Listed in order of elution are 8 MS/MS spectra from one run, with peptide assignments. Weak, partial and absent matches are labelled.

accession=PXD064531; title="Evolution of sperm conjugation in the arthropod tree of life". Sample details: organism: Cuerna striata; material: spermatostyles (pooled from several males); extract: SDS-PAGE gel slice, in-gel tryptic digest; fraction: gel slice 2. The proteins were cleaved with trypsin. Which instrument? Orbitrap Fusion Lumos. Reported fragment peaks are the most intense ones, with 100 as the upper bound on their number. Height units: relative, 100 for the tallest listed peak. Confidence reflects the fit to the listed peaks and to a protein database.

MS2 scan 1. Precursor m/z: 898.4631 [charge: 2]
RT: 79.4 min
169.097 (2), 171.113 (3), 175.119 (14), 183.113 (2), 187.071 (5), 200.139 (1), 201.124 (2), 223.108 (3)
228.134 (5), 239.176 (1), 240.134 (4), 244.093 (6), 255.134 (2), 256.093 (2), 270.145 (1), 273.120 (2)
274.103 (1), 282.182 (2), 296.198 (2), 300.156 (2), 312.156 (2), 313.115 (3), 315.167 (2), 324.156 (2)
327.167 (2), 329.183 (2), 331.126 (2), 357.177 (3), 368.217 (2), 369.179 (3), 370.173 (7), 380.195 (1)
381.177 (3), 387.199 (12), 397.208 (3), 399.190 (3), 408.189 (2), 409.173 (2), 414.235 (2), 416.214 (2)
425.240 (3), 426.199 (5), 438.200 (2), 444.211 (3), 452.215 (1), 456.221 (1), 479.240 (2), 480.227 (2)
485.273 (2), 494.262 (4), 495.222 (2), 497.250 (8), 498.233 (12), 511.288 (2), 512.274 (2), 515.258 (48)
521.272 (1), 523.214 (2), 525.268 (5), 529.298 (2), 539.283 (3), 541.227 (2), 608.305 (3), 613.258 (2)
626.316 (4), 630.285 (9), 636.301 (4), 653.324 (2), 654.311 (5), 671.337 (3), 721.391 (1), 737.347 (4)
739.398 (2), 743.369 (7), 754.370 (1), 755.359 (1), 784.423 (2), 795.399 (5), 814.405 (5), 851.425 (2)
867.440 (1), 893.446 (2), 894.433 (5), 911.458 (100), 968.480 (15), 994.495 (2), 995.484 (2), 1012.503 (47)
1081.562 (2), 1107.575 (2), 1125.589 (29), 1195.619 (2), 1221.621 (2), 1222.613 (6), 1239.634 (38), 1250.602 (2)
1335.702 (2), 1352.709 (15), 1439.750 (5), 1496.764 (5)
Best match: VGE[+14.0157]GSLNLTPAIDQPDR
Reliability: favoured
Next best: n/a
Measured neutral mass: 1794.912 Da
Annotated peaks:
y8+ 911.458
y4+ 515.258
y9+ 1012.503
y11+ 1239.634
y10+ 1125.589
y12+ 1352.709
y1+ 175.119
y3+ 387.199
y4-NH3+ 498.233
y5+ 630.285
y4-H2O+ 497.250
y6+ 743.369
y3-NH3+ 370.173
y11-NH3+ 1222.613
DQ internal 244.093
y8-NH3+ 894.433
y13+ 1439.750
b7-NH3+ 654.311
LN internal 228.134
y14+ 1496.764
b5-H2O+ 426.199
y7+ 814.405
PAIDQ internal 525.268
PAID internal 397.208
b5+ 444.211
b6-H2O+ 539.283
b7+ 671.337
b4+ 357.177
b3+ 300.156
a5+ 416.214
y9-H2O+ 994.495
PA internal 169.097
b8+ 784.423
y10-H2O+ 1107.575
SLN internal 315.167
y2-NH3+ 273.120
y9-NH3+ 995.484
SL-H2O internal 183.113
y11-H2O+ 1221.621
b7-H2O+ 653.324
a4+ 329.183
y8-H2O+ 893.446
y5-NH3+ 613.258
y12-NH3+ 1335.702
PAI internal 282.182
SL internal 201.124
TPA internal 270.145
LN-CO internal 200.139

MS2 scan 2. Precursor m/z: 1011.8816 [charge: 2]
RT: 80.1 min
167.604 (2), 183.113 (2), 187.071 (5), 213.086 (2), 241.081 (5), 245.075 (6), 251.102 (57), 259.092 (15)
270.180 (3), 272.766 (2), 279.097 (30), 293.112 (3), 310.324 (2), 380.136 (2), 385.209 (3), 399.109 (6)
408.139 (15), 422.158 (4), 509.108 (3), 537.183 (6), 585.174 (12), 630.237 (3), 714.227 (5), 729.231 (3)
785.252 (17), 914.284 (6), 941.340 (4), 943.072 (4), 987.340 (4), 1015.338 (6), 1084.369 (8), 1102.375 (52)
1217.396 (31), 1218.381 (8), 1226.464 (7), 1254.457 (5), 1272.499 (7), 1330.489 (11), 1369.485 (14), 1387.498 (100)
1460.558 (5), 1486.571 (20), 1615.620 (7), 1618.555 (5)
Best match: DYEEVGLDSTEAEGEGGED and a sodium ion in place of a proton (+21.982 Da), position not fixed by the fragments
Reliability: probable
Next best: n/a
From protein: Tubulin/FtsZ 2-layer sandwich domain-containing protein (g.28699, A0A1B6EJZ0)
Measured neutral mass: 2021.749 Da
Annotated peaks:
y14+ 1387.498
a2+ 251.102
y11+ 1102.375
y12+ 1217.396
b2+ 279.097
y15+ 1486.571
y8+ 785.252
b3+ 408.139
EE internal 259.092
y14-H2O+ 1369.485
y6+ 585.174
y13+ 1330.489
y11-H2O+ 1084.369
y16+ 1615.620
b4+ 537.183
y10+ 1015.338
y4+ 399.109
y9+ 914.284
y7+ 714.227
EE-H2O internal 241.081
EG internal 187.071
YE internal 293.112
VGL internal 270.180
VGLD internal 385.209

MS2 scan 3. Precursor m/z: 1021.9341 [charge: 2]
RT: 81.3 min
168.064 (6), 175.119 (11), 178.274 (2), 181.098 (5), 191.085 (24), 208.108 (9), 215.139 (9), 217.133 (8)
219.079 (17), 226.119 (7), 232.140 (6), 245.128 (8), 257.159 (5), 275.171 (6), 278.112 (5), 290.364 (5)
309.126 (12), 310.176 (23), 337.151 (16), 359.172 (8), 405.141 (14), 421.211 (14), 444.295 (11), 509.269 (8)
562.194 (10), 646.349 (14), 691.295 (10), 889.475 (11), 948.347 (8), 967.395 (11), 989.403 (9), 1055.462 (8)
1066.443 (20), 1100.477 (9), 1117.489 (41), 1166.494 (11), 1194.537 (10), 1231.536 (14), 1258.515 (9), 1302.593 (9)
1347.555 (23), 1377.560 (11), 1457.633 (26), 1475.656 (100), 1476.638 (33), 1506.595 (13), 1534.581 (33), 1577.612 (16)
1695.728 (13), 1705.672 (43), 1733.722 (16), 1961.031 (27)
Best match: SMEGYPFNPC[+57.0215]LSEAQYK, carrying a sodium ion in place of a proton (+21.982 Da) at an undetermined site
Reliability: probable
Next best: n/a
From protein: arginine kinase (g.35283, A0A1B6EIN3)
Measured neutral mass: 2041.854 Da
Annotated peaks:
y12+ 1475.656
y9+ 1117.489
b13+ 1534.581
y12-H2O+ 1457.633
a2+ 191.085
y2+ 310.176
b2+ 219.079
b4+ 405.141
y10+ 1231.536
y3-NH3+ 421.211
y14+ 1695.728
a13+ 1506.595
y9-NH3+ 1100.477
PF-CO internal 217.133
PF internal 245.128
y4+ 509.269
PFN internal 359.172

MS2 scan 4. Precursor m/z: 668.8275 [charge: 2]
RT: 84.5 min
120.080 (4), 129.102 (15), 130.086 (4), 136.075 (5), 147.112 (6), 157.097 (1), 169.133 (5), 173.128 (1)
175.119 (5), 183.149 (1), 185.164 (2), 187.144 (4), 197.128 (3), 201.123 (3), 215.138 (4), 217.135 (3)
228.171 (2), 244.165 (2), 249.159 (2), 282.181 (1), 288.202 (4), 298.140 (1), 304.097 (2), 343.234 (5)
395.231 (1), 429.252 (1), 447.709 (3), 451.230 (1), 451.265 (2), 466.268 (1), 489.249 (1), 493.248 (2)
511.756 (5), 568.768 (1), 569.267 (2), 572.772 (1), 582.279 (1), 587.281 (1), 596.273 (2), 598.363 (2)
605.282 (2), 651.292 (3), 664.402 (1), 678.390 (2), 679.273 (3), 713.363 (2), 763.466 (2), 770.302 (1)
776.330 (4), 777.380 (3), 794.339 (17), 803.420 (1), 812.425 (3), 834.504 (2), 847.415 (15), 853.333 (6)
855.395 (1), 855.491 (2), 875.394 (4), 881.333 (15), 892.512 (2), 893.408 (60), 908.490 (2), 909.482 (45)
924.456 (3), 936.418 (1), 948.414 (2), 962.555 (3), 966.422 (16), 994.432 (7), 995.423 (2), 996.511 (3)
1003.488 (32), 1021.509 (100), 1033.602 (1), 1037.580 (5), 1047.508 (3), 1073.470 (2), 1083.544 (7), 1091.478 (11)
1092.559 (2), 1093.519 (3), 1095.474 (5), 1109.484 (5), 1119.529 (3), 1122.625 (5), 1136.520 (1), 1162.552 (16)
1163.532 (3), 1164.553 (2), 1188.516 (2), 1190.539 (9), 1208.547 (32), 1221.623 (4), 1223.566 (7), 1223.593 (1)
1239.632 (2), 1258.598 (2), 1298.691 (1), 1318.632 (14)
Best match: LSDPFGPELPVK + a calcium ion in place of two protons (+37.947 Da) (site open)
Reliability: probable
Next best: n/a
From protein: aconitate hydratase (g.37025, A0A1B6G2I2)
Measured neutral mass: 1335.640 Da
Annotated peaks:
y9+ 1021.509
y9-H2O+ 1003.488
a11+ 1162.552
b8+ 881.333
y1-H2O+ 129.102
b10+ 1091.478
b11+ 1190.539
y11+ 1223.566
y1+ 147.112
y3+ 343.234
imm(F) 120.080
y1-NH3+ 130.086
PFGPE[+37.9469]L internal 679.273
y8+ 924.456
y7+ 777.380
b2+ 201.123
b10-H2O+ 1073.470
y2-H2O+ 228.171
a2+ 173.128
b3-H2O+ 298.140
y10++ 568.768
y10+ 1136.520

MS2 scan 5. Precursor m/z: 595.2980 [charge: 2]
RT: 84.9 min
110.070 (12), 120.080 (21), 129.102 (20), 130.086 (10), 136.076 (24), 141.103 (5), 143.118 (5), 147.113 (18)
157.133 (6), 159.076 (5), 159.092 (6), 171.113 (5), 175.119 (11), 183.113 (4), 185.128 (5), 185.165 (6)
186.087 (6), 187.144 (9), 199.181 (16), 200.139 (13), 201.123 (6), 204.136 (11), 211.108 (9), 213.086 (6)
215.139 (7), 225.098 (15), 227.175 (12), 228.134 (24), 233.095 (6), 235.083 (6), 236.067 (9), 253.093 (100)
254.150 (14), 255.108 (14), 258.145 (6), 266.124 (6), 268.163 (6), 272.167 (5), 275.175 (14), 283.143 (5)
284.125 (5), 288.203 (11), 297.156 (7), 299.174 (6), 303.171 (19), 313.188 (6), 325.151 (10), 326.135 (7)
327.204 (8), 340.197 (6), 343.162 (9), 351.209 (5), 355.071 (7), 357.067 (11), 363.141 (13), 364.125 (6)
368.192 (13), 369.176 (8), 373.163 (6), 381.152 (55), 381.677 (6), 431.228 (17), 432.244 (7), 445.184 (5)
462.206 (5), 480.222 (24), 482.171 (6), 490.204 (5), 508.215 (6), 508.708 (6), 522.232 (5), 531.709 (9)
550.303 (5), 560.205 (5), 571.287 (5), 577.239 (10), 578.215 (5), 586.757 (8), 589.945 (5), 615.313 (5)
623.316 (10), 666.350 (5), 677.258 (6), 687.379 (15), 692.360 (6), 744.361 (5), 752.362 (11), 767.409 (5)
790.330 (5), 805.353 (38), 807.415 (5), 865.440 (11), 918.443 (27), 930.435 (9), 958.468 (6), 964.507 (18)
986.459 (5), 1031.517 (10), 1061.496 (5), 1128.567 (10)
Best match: GTLLGLDYMGK + a sodium ion in place of a proton (+21.982 Da) (site open)
Reliability: probable
Next best: n/a
Measured neutral mass: 1188.581 Da
Annotated peaks:
y7+ 805.353
y8+ 918.443
imm(Y) 136.076
y1-H2O+ 129.102
y1+ 147.113
b3-H2O+ 254.150
y2+ 204.136
y1-NH3+ 130.086
y9+ 1031.517
a9+ 958.468
b7+ 692.360
b2+ 159.076
b9+ 986.459

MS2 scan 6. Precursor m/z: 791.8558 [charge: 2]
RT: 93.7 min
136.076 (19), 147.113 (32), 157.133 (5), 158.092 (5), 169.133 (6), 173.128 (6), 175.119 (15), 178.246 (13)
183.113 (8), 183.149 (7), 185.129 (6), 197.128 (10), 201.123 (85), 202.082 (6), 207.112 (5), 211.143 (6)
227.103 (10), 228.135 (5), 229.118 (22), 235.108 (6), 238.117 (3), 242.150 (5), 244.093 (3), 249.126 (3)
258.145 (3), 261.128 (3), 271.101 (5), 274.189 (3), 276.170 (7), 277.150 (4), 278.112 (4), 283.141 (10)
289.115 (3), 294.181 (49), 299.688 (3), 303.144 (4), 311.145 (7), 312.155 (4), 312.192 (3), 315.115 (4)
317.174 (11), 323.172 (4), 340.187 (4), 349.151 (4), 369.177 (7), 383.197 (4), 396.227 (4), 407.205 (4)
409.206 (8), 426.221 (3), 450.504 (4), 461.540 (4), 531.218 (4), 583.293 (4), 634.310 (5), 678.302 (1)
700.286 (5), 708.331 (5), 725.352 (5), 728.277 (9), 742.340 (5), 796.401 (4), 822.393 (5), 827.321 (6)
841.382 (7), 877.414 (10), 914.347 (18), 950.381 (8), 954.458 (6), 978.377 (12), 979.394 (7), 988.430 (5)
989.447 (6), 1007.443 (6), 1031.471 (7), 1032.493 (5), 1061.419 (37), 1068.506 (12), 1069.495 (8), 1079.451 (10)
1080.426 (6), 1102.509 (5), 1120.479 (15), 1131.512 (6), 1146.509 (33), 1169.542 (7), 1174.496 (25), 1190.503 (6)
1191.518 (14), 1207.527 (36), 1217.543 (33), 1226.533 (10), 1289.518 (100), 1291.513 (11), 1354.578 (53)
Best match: DIFSNEYSPVDFK, carrying a sodium ion in place of a proton (+21.982 Da) at an undetermined site
Reliability: probable
Next best: n/a
Measured neutral mass: 1581.697 Da
Annotated peaks:
b11+ 1289.518
a2+ 201.123
y11+ 1354.578
y2+ 294.181
y10+ 1207.527
a10+ 1146.509
y1+ 147.113
b10+ 1174.496
b2+ 229.118
imm(Y) 136.076
y9+ 1120.479
b8+ 978.377
PV internal 197.128
b6+ 728.277
a8+ 950.381
y3+ 409.206
y2-H2O+ 276.170
y10-NH3+ 1190.503
PV-CO internal 169.133
FS internal 235.108
SN internal 202.082
y8-H2O+ 988.430
a6+ 700.286
FS-CO internal 207.112
PVD internal 312.155
y2-NH3+ 277.150
FSN internal 349.151

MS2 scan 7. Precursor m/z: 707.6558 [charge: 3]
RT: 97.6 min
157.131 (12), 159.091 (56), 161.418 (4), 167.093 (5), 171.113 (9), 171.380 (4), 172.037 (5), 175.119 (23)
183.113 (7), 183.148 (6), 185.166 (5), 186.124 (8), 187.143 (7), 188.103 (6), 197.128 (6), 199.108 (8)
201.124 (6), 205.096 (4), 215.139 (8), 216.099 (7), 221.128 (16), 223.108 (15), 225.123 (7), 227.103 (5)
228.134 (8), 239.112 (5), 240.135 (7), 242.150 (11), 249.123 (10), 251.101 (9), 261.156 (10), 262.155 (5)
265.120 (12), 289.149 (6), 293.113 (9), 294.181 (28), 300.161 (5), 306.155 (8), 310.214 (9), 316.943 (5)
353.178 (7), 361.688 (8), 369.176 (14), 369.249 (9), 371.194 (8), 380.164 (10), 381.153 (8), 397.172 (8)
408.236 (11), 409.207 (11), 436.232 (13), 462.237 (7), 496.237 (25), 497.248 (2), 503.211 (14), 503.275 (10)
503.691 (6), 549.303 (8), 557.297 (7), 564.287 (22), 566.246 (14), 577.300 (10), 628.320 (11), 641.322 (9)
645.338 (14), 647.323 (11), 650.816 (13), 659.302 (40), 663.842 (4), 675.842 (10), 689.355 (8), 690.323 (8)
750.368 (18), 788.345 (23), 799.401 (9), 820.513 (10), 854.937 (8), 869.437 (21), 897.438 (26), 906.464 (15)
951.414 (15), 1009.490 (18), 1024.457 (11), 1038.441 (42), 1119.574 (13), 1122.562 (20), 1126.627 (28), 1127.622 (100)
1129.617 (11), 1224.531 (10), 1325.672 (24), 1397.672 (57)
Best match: [+57.0215]-AIGHQWFWSYEYSDFK
Reliability: uncertain
Next best: AIGH[+57.0215]QWFWSYEYSDFK (outside chance)
The site of the modification is ambiguous.
Measured neutral mass: 2119.946 Da
Annotated peaks, assuming the first:
imm(W) 159.091
y8+ 1038.441
y5+ 659.302
y2+ 294.181
b7+ 897.438
y4+ 496.237
y6+ 788.345
b5+ 564.287
a7+ 869.437
b6+ 750.368
y7+ 951.414
b4+ 436.232
b2+ 242.150
a4+ 408.236
y3+ 409.207
y9+ 1224.531

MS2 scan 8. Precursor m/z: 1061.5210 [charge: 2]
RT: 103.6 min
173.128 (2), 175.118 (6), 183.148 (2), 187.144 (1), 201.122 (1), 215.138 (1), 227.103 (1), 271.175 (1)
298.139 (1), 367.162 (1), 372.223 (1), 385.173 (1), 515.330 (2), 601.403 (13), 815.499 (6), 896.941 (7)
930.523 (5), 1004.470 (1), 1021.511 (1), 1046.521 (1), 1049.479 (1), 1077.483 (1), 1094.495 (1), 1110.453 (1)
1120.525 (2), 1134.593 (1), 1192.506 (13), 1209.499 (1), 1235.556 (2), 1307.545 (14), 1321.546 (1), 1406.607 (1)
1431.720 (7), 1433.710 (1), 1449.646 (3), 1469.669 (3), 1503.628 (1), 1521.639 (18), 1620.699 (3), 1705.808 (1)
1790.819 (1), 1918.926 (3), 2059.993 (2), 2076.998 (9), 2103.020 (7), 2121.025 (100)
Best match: SLEGYQTLYDDVDVITIR + a sodium ion in place of a proton (+21.982 Da) (site open)
Reliability: uncertain
Next best: n/a
Measured neutral mass: 2121.027 Da
Annotated peaks:
b13+ 1521.639
b11+ 1307.545
y5+ 601.403
b10+ 1192.506
y15++ 896.941
y7+ 815.499
y1+ 175.118
y8+ 930.523
b14+ 1620.699
a2+ 173.128
b13-H2O+ 1503.628
b2+ 201.122
y3-NH3+ 372.223
y2-NH3+ 271.175
b12+ 1406.607